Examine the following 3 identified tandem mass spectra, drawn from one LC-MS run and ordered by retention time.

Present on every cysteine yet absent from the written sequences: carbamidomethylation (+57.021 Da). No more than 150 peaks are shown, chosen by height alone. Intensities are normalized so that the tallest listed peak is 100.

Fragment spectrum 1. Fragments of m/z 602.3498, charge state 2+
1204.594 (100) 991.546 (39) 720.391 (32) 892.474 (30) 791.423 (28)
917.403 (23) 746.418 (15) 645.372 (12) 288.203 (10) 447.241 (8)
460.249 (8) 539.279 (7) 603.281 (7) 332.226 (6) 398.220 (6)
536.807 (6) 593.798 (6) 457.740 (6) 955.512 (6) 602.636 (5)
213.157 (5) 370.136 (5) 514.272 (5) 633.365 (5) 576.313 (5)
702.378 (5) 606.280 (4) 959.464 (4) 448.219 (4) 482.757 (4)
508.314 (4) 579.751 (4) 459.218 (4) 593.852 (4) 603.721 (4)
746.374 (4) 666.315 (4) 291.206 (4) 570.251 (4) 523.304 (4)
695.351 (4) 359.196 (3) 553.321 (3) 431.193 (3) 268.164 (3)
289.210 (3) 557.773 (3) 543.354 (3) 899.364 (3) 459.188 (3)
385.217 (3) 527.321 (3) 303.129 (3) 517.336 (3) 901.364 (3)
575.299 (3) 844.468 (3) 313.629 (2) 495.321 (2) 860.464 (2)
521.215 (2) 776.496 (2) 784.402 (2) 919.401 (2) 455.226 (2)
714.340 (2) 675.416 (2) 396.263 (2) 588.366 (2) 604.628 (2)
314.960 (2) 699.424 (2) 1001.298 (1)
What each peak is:
y7	633.365
y8 +S	720.391
y9 +A	791.423
y10 +T	892.474
y11 +V	991.546
b2 +IV	213.157
y8-H2O	702.378
y12-H2O++	536.807
internal SGGT	303.129
internal VTAS	359.196
Putative IDs:
- IVVTASGGTGTIK, 90%
Mods: none
Molecular formula: C52H94N14O18
Organism: Flavobacterium johnsoniae

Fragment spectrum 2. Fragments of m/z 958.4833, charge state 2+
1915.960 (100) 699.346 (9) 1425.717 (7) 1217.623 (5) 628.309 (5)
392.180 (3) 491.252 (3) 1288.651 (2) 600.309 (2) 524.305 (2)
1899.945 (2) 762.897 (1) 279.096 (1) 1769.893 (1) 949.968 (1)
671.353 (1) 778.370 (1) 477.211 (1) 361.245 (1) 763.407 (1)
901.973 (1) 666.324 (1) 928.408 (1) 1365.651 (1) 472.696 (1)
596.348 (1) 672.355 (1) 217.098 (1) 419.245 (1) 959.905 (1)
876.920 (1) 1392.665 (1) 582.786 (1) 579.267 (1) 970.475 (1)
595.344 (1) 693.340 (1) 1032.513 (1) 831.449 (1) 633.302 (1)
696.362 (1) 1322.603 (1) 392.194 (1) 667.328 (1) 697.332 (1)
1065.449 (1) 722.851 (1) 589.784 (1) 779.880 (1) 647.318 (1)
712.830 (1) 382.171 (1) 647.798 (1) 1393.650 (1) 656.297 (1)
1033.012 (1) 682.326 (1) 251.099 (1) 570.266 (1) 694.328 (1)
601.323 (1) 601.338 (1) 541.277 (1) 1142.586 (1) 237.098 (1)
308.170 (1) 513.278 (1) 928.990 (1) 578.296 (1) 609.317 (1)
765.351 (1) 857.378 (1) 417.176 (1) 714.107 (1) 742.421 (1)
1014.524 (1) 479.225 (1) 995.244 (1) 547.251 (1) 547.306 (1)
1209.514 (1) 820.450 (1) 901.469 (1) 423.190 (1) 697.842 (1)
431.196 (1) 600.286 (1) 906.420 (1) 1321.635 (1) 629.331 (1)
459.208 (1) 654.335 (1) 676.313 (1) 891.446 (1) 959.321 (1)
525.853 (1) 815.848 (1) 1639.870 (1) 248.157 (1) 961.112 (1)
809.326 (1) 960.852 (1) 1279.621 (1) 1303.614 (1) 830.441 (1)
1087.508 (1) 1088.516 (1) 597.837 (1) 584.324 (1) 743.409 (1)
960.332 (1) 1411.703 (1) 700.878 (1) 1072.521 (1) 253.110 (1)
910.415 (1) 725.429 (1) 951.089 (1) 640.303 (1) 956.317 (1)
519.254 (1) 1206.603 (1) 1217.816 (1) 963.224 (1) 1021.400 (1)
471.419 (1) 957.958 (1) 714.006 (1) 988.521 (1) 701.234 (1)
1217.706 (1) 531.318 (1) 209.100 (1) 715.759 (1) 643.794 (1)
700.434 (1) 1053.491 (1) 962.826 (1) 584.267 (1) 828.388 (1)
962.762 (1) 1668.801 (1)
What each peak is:
y2 +TK	248.157
y3 +L	361.245
y4 +Y	524.305
y5 +A	595.344
y6 +F	742.421
y10	1217.623
y10++	609.317
y11 +A	1288.651
y12 +H	1425.717
y13++ +V	762.897
b2 +DY	279.096
b3 +L	392.180
b4 +V	491.252
b5 +H	628.309
b6 +A	699.346
b9 +PYQ	1087.508
b11 +SF	1321.635
b12 +A	1392.665
b13++ +Y	778.370
b14 +L	1668.801
y10-H2O++	600.309
b10-NH3++	579.267
b11-H2O	1303.614
b15-NH3++	876.920
a2	251.099
a6	671.353
parent-NH3++	949.968
parent	1915.960
internal VHA	308.170
internal YLVH	513.278
a6 M+1	672.355
b9 M+1	1088.516
Putative IDs:
- DYLVHAPYQSFAYLTK, 90%
Mods: none
Molecular formula: C92H130N20O25
Organism: Flavobacterium johnsoniae

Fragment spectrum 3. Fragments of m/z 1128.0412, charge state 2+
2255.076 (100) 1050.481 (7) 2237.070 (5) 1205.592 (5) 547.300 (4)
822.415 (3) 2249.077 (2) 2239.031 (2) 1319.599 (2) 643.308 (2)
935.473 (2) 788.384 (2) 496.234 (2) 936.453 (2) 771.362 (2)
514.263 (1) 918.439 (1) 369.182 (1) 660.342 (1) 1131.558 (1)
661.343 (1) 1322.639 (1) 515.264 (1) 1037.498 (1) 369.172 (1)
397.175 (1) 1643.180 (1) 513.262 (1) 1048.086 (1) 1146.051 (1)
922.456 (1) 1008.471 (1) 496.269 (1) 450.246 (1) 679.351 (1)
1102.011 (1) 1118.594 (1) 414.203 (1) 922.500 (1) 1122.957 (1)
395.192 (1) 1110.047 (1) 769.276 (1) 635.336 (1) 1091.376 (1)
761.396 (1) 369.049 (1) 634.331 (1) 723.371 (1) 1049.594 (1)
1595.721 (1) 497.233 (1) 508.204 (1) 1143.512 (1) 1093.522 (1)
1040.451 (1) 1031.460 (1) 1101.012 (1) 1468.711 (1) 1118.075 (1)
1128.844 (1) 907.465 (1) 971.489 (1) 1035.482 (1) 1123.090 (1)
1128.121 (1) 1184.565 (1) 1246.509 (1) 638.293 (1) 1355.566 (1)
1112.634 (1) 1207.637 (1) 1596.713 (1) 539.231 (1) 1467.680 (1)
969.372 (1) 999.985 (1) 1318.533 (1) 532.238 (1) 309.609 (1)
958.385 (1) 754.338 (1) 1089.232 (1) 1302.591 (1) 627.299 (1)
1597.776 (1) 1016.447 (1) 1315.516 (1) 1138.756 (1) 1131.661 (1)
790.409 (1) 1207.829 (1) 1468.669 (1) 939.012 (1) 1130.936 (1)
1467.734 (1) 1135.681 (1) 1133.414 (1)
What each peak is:
y3 +FQR	450.246
y4 +P	547.300
y5 +S	634.331
y7 +TS	822.415
y8 +N	936.453
y9 +T	1037.498
y11 +PA	1205.592
y13 +FD	1467.680
y14 +Q	1595.721
b4	414.203
b5 +V	513.262
b6 +F	660.342
b7 +Q	788.384
b8 +F	935.473
b9 +D	1050.481
b4-NH3	397.175
b5-NH3	496.234
b6-NH3	643.308
b7-NH3	771.362
b8-NH3	918.439
b12-NH3	1302.591
a8	907.465
parent	2255.076
b5-NH3 M+1	497.233
y14 M+1	1596.713
Putative IDs:
- QEGVVFQFDPATNTSSPFQR, 90%
Mods: none
Molecular formula: C100H147N27O33
Organism: Flavobacterium johnsoniae

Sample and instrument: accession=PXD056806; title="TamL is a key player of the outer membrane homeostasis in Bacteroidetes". Sample source (organism): Flavobacterium johnsoniae. Sample conditions: medium: CYE medium. The digesting enzyme was trypsin. Spectra were acquired on timsTOF Pro.